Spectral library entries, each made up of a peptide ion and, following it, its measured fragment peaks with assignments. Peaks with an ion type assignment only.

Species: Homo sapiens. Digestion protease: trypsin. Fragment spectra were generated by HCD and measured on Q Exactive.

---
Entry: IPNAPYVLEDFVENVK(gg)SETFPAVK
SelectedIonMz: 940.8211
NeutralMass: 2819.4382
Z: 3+
peaks:
- [102.056, 0.102, "Imm-E"]
- [120.081, 1.000, "Imm-F"]
- [129.103, 0.173, "y1-H2O"]
- [130.087, 0.159, "y1-NH3"]
- [136.076, 0.275, "Imm-Y"]
- [147.113, 0.269, "y1"]
- [169.098, 0.212, "internal-AP"]
- [183.150, 0.176, "a2"]
- [211.145, 0.181, "b2"]
- [212.103, 0.539, "internal-PN"]
- [229.119, 0.092, "internal-VE"]
- [233.129, 0.142, "internal-PY-CO"]
- [245.077, 0.104, "internal-ED"]
- [246.182, 0.175, "y2"]
- [261.124, 0.209, "internal-PY"]
- [268.166, 0.157, "internal-PAV"]
- [283.141, 0.595, "internal-PNA"]
- [317.219, 0.099, "y3"]
- [325.188, 0.175, "b3"]
- [358.162, 0.130, "internal-LED"]
- [360.193, 0.241, "internal-PYV"]
- [368.230, 0.231, "a4"]
- [396.226, 0.255, "b4"]
- [414.272, 0.909, "y4"]
- [473.277, 0.101, "internal-PYVL"]
- [560.807, 0.146, "y9^2"]
- [561.347, 0.116, "y5"]
- [642.325, 0.127, "internal-PNAPYV"]
- [662.388, 0.151, "y6"]
- [717.346, 0.110, "internal-PYVLED"]
- [755.411, 0.222, "b7"]
- [791.435, 0.107, "y7"]
- [878.465, 0.512, "y8"]
- [1112.568, 0.256, "b10"]
- [1120.605, 0.297, "y9"]
- [1462.761, 0.100, "y12"]
Chance of being right: 0.99

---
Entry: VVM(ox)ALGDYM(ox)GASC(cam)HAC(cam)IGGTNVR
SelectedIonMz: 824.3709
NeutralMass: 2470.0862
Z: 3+
peaks:
- [136.076, 0.206, "Imm-Y"]
- [171.150, 0.823, "a2"]
- [175.119, 0.312, "y1"]
- [191.085, 0.400, "internal-M(ox)A-CO"]
- [199.144, 0.579, "b2"]
- [219.080, 0.616, "internal-M(ox)A"]
- [247.111, 0.243, "internal-VM(ox)"]
- [318.149, 0.357, "internal-VM(ox)A"]
- [332.165, 0.368, "internal-M(ox)AL"]
- [346.180, 1.000, "b3"]
- [417.218, 0.650, "b4"]
- [431.233, 0.201, "internal-VM(ox)AL"]
- [542.772, 0.125, "y10^2"]
- [546.302, 0.137, "y5"]
- [603.323, 0.717, "y6"]
- [666.303, 0.155, "y12^2"]
- [716.408, 0.258, "y7"]
- [730.333, 0.345, "y14^2"]
- [771.853, 0.141, "y15-CH4SO^2"]
- [803.850, 0.172, "y15^2"]
- [853.383, 0.237, "y16-CH4SO^2"]
- [876.440, 0.487, "y8"]
- [885.382, 0.253, "y16^2"]
- [885.882, 0.304, "y16^2 iso1"]
- [910.896, 0.140, "y17-CH4SO^2"]
- [939.407, 0.605, "y18-CH4SO^2"]
- [942.895, 0.128, "y17^2"]
- [947.475, 0.463, "y9"]
- [971.407, 0.609, "y18^2"]
- [995.951, 0.218, "y19-CH4SO^2"]
- [1027.948, 0.199, "y19^2"]
- [1084.536, 0.271, "y10"]
- [1244.564, 0.134, "y11"]
- [1331.597, 0.251, "y12"]
- [1459.653, 0.139, "y14"]
Chance of being right: 0.99

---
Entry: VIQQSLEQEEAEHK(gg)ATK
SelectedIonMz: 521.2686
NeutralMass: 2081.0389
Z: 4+
peaks:
- [101.072, 0.553, "Imm-Q"]
- [102.056, 0.884, "Imm-E"]
- [110.072, 0.510, "Imm-H"]
- [129.103, 0.816, "y1-H2O"]
- [130.087, 0.419, "y1-NH3"]
- [147.113, 0.601, "y1"]
- [185.165, 1.000, "a2"]
- [213.160, 0.390, "b2"]
- [242.151, 0.277, "internal-IQ"]
- [248.161, 0.428, "y2"]
- [257.125, 0.430, "internal-QQ"]
- [319.198, 0.286, "y3"]
- [341.220, 0.426, "b3"]
- [449.741, 0.241, "y7^2"]
- [538.300, 0.429, "b5-H2O"]
- [556.311, 0.543, "b5"]
- [561.339, 0.405, "y4"]
- [569.779, 0.457, "y9-H2O^2"]
- [578.786, 0.282, "y9^2"]
- [633.810, 0.428, "y10-H2O^2"]
- [634.304, 0.843, "y10-NH3^2"]
- [698.331, 0.507, "y11-H2O^2"]
- [698.398, 0.362, "y5"]
- [707.336, 0.362, "y11^2"]
- [827.443, 0.241, "y6"]
- [898.478, 0.268, "y7"]
Chance of being right: 0.99